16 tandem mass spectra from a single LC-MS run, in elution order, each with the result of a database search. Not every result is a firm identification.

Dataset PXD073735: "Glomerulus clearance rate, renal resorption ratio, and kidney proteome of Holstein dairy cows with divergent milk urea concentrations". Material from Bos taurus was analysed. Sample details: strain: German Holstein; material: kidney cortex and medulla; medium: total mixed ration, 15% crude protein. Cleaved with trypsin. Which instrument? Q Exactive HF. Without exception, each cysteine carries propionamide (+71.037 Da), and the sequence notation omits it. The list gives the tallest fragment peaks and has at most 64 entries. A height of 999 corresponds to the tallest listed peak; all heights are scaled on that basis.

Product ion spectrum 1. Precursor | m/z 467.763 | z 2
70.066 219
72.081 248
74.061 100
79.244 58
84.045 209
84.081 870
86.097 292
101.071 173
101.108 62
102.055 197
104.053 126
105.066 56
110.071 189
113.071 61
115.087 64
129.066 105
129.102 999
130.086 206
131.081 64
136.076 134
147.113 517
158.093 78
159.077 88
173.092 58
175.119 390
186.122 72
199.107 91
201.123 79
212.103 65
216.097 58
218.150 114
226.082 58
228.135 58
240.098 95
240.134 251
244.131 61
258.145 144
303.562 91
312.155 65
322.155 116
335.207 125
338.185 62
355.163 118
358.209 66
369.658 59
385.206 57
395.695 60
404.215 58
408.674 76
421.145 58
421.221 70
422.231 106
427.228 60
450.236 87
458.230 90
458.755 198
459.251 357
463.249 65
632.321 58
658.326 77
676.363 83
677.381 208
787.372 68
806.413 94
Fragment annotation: 147.113 [y1]; 218.150 [y2]; 463.249 [y5]; 677.381 [y7]; 806.413 [y8]; 258.145 [b2]; 129.102 [y1-H2O]; 130.086 [y1-NH3]; 201.123 [y2-NH3]; 358.209 [y4-H2O]; 240.134 [b2-H2O]; 101.108 [a1]; 458.755 [precursor-H2O++]; 459.251 [precursor-NH3++]; 74.061 [immonium T]; 84.045 [immonium E-H2O]; 84.081 [immonium K-NH3]; 86.097 [immonium L/I]; 102.055 [immonium E]
Shortlist:
  KETLSSAAK (85%)
  none of these (15%)

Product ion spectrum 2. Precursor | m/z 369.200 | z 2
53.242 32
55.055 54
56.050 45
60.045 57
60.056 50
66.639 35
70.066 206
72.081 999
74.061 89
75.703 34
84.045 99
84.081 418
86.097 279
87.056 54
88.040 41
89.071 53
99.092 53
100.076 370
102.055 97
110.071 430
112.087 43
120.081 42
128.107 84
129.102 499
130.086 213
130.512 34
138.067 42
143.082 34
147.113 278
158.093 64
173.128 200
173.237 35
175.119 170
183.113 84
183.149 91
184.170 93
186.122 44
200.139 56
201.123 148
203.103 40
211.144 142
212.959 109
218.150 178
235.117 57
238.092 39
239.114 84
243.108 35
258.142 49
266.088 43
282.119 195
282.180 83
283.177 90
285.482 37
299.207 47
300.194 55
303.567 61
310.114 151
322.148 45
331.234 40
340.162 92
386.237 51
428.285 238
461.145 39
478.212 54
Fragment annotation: 147.113 [y1]; 218.150 [y2]; 331.234 [y3]; 428.285 [y4]; 283.177 [y5++]; 310.114 [b3]; 129.102 [y1-H2O]; 130.086 [y1-NH3]; 200.139 [y2-H2O]; 201.123 [y2-NH3]; 282.119 [a3]; 282.180 [int PIA]; 70.066 [immonium P]; 84.081 [immonium K-NH3]; 86.097 [immonium L/I]; 88.040 [immonium D]; 110.071 [immonium H]
Shortlist:
  GDHPIAK (80%)
  none of these (20%)

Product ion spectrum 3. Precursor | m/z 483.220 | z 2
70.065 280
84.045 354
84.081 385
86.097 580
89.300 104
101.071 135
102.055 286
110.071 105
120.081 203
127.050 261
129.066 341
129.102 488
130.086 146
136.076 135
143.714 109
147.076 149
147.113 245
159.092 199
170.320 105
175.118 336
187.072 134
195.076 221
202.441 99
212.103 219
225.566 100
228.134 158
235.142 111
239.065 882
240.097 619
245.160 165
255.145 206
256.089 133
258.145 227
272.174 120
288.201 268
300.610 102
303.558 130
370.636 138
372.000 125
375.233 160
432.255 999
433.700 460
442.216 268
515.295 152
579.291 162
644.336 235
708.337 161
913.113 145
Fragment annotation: 175.118 [y1]; 288.201 [y2]; 375.233 [y3]; 432.255 [y4]; 579.291 [y5]; 708.337 [y6]; 515.295 [y5-CH4SO]; 644.336 [y6-CH4SO]; 240.097 [b2-H2O]; 102.055 [a1]; 258.145 [int GSL]; 84.045 [immonium E-H2O]; 86.097 [immonium L/I]; 101.071 [immonium Q]
Shortlist:
  EQEM(+15.99)GSLR (95%)

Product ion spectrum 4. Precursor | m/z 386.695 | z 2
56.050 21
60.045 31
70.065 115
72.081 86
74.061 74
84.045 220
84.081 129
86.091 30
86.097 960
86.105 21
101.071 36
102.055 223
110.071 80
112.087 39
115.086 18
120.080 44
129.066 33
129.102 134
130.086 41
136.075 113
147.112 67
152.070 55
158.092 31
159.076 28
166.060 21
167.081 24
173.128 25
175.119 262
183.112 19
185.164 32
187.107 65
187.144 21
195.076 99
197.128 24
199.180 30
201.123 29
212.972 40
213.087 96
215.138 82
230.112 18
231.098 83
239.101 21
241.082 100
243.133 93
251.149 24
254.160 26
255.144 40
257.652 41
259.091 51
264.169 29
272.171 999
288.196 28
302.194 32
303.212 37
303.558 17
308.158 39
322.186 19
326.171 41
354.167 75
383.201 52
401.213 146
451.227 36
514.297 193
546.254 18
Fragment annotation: none
Shortlist: unassigned

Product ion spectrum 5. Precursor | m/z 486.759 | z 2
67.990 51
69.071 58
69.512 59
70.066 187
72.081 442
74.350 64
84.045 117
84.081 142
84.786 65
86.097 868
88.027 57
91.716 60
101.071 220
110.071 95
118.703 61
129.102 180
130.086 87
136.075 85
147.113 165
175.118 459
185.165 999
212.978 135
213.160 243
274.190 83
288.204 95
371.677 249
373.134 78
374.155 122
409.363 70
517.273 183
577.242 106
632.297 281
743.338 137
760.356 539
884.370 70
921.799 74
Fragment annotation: 175.118 [y1]; 274.190 [y2]; 517.273 [y4]; 632.297 [y5]; 760.356 [y6]; 213.160 [b2]; 743.338 [y6-NH3]; 371.677 [y6-H2O++]; 185.165 [a2]; 373.134 [int QDE]; 72.081 [immonium V]; 84.045 [immonium E-H2O]; 86.097 [immonium L/I]; 101.071 [immonium Q]
Shortlist:
  LVQDENVR (90%)

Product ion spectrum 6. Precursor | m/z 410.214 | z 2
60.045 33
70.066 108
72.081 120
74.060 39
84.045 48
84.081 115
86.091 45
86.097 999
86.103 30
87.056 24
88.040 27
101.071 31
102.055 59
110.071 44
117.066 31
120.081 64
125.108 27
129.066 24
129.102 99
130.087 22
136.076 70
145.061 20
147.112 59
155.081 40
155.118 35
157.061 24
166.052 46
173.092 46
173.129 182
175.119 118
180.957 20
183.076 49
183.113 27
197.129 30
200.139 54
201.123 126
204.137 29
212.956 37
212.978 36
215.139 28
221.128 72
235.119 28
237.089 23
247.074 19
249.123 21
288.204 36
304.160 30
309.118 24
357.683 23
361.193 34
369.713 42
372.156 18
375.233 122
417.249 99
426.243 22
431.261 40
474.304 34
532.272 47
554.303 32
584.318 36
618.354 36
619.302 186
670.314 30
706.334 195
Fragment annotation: 175.119 [y1]; 304.160 [y2]; 417.249 [y3]; 532.272 [y4]; 619.302 [y5]; 706.334 [y6]; 201.123 [b2]; 183.113 [b2-H2O]; 173.129 [a2]; 60.045 [immonium S]; 84.045 [immonium E-H2O]; 86.097 [immonium L/I]; 88.040 [immonium D]; 102.055 [immonium E]
Shortlist:
  LSSDLER (95%)

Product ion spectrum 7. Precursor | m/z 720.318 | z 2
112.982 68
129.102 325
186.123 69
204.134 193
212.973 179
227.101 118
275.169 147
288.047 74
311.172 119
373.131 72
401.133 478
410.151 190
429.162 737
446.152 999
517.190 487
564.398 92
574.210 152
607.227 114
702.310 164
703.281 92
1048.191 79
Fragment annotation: none
Shortlist: unidentified

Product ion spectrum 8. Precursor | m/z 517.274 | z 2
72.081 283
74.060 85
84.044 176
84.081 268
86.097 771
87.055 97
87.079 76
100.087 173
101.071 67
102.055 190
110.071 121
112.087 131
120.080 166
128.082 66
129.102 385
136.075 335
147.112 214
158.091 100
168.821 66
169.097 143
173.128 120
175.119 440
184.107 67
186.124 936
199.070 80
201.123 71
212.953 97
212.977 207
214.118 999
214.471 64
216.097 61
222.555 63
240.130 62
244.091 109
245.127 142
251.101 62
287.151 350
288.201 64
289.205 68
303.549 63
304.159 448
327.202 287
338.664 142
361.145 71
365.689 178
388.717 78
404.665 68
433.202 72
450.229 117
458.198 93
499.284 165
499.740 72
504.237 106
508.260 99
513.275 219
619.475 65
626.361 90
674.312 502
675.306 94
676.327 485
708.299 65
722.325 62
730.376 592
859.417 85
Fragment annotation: none
Shortlist: not identified

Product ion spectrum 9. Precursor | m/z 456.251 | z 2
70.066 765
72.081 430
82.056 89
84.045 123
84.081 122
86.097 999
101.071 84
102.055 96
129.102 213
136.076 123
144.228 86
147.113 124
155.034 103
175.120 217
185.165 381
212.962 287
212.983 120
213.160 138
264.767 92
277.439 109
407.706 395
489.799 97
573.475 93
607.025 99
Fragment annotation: none
Shortlist: unassigned

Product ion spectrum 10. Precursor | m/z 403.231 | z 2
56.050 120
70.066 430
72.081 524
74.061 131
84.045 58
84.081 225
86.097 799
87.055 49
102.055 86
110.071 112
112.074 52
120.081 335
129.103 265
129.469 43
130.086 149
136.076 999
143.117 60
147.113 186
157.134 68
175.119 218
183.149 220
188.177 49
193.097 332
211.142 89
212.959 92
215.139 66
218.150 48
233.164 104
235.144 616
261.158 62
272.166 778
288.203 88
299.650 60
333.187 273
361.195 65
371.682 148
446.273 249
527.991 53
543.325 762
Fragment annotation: none
Shortlist: unidentified

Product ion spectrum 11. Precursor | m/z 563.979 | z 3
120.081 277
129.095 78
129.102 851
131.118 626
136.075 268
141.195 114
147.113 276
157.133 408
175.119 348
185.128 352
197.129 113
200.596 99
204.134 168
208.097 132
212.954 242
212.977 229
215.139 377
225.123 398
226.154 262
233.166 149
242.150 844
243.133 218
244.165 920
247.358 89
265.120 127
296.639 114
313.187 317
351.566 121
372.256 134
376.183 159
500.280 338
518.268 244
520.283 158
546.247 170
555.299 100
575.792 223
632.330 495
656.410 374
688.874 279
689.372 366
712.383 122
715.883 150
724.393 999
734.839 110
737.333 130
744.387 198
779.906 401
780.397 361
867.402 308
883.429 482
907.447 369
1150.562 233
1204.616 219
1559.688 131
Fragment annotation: none
Shortlist: not identified

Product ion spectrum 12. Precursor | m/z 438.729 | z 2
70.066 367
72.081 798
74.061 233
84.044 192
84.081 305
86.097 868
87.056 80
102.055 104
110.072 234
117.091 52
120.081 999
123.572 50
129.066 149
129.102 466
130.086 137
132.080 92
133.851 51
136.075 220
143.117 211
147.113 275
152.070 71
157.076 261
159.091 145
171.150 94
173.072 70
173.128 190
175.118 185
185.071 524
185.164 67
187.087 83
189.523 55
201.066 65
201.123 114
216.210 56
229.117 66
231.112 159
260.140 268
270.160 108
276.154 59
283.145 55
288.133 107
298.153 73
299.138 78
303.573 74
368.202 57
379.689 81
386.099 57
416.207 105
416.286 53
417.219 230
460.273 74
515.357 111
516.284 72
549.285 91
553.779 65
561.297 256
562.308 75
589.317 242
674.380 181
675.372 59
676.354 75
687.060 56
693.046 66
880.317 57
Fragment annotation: none
Shortlist: none found

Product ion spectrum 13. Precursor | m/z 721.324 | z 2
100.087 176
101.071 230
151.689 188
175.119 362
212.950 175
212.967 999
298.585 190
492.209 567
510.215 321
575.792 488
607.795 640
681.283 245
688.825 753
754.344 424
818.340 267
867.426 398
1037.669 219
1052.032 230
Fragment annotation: 175.119 [y1]; 867.426 [y8]; 818.340 [b8]; 101.071 [immonium Q]
Shortlist:
  CGAGSQGWGPTGHR (60%)
  none of these (40%)

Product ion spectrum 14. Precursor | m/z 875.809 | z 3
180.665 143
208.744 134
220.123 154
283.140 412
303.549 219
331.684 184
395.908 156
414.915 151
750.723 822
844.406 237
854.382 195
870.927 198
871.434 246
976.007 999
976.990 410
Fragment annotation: none
Shortlist: no confident match

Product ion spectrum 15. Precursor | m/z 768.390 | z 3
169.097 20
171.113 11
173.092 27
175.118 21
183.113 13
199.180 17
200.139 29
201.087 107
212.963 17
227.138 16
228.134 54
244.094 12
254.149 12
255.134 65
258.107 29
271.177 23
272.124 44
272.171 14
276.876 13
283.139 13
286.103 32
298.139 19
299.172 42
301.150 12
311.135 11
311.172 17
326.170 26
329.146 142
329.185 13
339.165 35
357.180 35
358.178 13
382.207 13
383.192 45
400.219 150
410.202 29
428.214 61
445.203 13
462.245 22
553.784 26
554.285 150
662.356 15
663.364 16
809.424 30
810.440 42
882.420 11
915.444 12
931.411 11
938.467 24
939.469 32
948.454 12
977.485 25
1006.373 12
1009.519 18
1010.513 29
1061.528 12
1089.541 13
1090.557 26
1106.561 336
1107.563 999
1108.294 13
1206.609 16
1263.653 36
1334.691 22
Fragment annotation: none
Shortlist: no reliable match
A peptide near this m/z would explain some peaks: AEAGVPAEFSIWTR, charge 2, m/z 767.39; its peaks: 175.118 [y1]; 201.087 [b2]; 272.124 [b3]; 329.146 [b4]; 428.214 [b5]; 462.245 [y3]; 938.467 [y7]; 1106.561 [y9]

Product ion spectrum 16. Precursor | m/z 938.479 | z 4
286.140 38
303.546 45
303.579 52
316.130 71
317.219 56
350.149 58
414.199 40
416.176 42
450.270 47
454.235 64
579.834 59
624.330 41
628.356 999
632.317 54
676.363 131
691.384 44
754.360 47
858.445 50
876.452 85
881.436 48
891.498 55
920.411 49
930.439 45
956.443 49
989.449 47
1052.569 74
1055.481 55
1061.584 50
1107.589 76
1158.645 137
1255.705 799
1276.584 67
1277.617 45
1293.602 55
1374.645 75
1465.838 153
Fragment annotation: none
Shortlist: unidentified